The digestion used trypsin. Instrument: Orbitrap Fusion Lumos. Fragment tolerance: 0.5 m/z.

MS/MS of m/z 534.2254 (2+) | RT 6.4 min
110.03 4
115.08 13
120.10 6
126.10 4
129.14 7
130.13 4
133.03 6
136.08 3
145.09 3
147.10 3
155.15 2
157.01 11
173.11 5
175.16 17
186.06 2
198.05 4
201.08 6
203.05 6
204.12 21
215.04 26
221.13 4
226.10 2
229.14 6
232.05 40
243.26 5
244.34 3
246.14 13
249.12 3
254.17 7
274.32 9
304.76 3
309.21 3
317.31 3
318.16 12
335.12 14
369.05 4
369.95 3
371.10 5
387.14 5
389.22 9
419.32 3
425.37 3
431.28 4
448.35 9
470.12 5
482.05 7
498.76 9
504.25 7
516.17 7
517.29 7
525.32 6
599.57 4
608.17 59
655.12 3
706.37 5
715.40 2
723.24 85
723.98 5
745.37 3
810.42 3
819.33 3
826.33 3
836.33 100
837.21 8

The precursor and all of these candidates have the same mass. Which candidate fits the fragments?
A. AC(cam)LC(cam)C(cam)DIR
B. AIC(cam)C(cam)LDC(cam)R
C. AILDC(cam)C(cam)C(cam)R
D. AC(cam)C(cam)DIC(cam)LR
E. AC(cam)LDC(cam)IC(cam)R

Result: E, AC(cam)LDC(cam)IC(cam)R.

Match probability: 0.99
Peaks accounted for:
* 157.01 = y(1)-H2O
* 175.16 = y(1)
* 204.12 = a(2)
* 215.04 = b(2)-NH3
* 232.05 = b(2)
* 318.16 = y(2)-NH3
* 335.12 = y(2)
* 431.28 = y(3)-NH3
* 448.35 = y(3)
* 498.76 = y(7)++
* 608.17 = y(4)
* 723.24 = y(5)
* 819.33 = y(6)-NH3
* 836.33 = y(6)
* 837.21 = y(6) isotope